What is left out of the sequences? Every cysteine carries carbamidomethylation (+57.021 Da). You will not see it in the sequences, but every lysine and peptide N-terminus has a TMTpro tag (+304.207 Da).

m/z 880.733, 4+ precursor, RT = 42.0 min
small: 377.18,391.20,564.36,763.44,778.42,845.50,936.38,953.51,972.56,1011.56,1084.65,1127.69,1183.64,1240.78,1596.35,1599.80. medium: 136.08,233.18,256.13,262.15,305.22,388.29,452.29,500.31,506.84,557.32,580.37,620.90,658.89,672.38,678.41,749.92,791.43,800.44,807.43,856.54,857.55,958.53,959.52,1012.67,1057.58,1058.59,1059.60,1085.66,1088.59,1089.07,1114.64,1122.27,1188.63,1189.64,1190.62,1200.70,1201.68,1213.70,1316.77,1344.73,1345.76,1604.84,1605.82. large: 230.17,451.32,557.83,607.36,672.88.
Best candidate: FKDDVMPGTYCEIDLDKEK, 99%
Mods: only the fixed ones; Calculated mass: 3518.8783 Da; Explained intensity: 53%; Bond coverage: 13 of 18; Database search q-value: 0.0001; Protein match: Transmembrane 9 superfamily member 3 (Tm9sf3, Q9ET30); Residues: 96-114
Peak labels: Y immonium at 136.08, int PGT at 256.13, whole tag at 305.22, y1 at 451.32, b1 at 452.29, b3 2+ at 500.31, y3 2+ at 506.84, b4 2+ at 557.83, y4 2+ at 564.36, y2 at 580.37, b5 2+ at 607.36, y5 2+ at 620.90, b6 2+ at 672.88, y6 2+ at 678.41, b8 2+ at 749.92, b9-H2O 2+ at 791.43, b9 2+ at 800.44, y3 at 1012.67, y13 2+ at 1088.59, b4 at 1114.64, y4 at 1127.69, b5 at 1213.70, y5 at 1240.78, b6 at 1344.73

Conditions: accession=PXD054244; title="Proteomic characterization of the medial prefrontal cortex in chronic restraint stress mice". Species sampled: Mus musculus. Sample conditions: material: medial prefrontal cortex. The protease used was trypsin. Which instrument? Orbitrap Fusion Lumos.